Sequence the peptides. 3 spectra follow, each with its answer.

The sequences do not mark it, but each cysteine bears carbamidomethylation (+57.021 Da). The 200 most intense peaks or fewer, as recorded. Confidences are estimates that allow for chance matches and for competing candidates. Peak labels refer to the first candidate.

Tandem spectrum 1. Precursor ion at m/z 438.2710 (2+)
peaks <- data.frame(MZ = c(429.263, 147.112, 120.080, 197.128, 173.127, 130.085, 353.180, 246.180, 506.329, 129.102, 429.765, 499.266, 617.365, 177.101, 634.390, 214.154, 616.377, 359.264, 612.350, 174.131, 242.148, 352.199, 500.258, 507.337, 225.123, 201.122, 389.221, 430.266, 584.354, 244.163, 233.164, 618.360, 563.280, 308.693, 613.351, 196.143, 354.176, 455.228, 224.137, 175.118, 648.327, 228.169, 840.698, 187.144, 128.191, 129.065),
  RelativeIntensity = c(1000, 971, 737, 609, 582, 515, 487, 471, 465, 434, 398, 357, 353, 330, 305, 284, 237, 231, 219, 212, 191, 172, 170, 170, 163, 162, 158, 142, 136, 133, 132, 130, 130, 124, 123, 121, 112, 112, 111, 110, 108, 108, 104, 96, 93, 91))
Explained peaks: 120.08 is imm(F), 129.10 is y1-H2O, 130.09 is y1-NH3, 147.11 is y1, 214.15 is a2, 224.14 is b2-H2O, 225.12 is b2-NH3, 228.17 is y2-H2O, 242.15 is b2, 246.18 is y2, 352.20 is b3-H2O, 353.18 is b3-NH3, 359.26 is y3, 429.26 is precursor-H2O++, 429.77 is precursor-H2O++ iso1, 430.27 is precursor-H2O++ iso2, 499.27 is b4-H2O, 506.33 is y4, 507.34 is y4 iso1, 612.35 is b5-H2O, 613.35 is b5-H2O iso1, 617.37 is y5-NH3, 634.39 is y5
Possible identities:
1) QLQFLVK	near certain

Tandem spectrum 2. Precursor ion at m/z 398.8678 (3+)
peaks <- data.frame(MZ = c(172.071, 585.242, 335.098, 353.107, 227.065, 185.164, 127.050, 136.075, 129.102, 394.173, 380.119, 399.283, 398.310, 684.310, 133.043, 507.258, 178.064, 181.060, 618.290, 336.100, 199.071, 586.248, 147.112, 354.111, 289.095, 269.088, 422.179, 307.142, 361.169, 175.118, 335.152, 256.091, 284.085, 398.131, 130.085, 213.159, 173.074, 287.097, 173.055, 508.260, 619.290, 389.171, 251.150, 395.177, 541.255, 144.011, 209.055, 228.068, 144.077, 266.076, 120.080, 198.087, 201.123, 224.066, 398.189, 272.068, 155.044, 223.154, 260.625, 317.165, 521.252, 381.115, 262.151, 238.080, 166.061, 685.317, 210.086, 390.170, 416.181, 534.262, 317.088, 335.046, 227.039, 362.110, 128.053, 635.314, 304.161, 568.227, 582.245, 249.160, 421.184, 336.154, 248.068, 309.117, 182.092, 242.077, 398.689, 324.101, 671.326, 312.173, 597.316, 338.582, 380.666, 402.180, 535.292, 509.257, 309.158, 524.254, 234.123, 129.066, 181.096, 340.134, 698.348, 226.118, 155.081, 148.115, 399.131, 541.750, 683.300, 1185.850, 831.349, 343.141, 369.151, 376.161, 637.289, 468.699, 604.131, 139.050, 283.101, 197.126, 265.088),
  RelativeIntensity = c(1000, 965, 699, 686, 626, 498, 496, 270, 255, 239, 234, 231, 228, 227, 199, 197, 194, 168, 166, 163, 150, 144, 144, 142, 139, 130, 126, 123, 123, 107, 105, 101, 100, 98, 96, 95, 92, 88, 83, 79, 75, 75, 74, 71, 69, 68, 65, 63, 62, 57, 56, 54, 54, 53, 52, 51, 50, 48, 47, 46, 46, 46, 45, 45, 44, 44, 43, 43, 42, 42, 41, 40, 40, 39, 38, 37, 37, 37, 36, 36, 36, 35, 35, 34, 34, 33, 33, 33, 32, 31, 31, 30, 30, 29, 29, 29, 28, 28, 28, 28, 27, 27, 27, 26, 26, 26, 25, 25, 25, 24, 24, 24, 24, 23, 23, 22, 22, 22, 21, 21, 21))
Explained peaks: 129.10 is y1-H2O, 130.09 is y1-NH3, 133.04 is imm(C(cam)), 147.11 is y1, 148.12 is y1 iso1, 223.15 is a2, 251.15 is b2, 361.17 is y8+++, 416.18 is y6++, 421.18 is y3, 524.25 is b4, 534.26 is y4, 541.26 is y8++, 671.33 is y5, 831.35 is y6
Possible identities:
1) IHICHLCNK	very likely

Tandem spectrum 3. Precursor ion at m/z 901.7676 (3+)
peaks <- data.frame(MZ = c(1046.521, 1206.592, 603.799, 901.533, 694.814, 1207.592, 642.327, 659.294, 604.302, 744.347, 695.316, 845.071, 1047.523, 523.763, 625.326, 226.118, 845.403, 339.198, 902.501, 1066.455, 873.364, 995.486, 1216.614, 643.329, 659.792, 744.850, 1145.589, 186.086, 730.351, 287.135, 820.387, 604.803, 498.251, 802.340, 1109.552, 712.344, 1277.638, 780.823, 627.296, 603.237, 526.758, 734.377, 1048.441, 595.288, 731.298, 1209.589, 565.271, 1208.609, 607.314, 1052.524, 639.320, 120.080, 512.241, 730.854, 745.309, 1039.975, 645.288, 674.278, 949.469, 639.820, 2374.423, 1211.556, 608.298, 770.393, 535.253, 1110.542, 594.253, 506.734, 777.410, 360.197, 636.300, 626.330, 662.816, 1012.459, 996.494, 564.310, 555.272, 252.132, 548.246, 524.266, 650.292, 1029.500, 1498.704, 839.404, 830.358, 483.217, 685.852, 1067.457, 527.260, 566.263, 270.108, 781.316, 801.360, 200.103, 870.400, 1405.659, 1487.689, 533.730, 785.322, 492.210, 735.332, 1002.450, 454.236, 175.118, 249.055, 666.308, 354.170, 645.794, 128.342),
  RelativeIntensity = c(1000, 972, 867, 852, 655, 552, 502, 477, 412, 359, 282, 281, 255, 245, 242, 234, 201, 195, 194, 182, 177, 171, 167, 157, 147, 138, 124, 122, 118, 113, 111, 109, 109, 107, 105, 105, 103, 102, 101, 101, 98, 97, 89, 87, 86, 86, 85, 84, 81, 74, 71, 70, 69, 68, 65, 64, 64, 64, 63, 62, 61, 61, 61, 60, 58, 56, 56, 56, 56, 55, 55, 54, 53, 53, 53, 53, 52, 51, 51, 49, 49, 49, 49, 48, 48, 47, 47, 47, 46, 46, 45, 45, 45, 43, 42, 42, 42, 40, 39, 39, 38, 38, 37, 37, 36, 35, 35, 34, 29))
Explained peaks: 120.08 is imm(F), 175.12 is y1, 186.09 is b2, 200.10 is internal AGA, 226.12 is internal APG, 270.11 is b3-NH3, 287.14 is b3, 339.20 is internal PQI, 360.20 is y3, 498.25 is y9++, 512.24 is b5, 526.76 is y10++, 527.26 is y10++ iso1, 555.27 is y11++, 565.27 is internal PGGPQQ, 595.29 is y12-NH3++, 603.24 is internal PDDFQ, 603.80 is y12++, 604.30 is y12++ iso1, 604.80 is y12++ iso2, 607.31 is b6-H2O, 608.30 is b6-NH3, 625.33 is b6, 626.33 is b6 iso1, 639.32 is y13++, 639.82 is y13++ iso1, 642.33 is y6, 643.33 is y6 iso1, 666.31 is internal PQIPDD, 674.28 is internal PDDFQA, 730.35 is y16-NH3++, 730.85 is y16-NH3++ iso1, 770.39 is y7, 820.39 is b8-NH3, 995.49 is y9, 996.49 is y9 iso1, 1039.98 is y21++, 1052.52 is y10, 1109.55 is y11, 1206.59 is y12, 1207.59 is y12 iso1, 1277.64 is y13, 1405.66 is y15
Possible identities:
1) NATPQIPDDFQAGAAPGGPQQPGQGQR	near certain

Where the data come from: Biological source: Caenorhabditis elegans. Conditions of this sample: material: embryos; treatment: heat stress (26 °C); extract: GFP-Trap immunoprecipitation. The proteins were cleaved with trypsin. Instrument: Orbitrap Exploris 480 (fragmentation by HCD).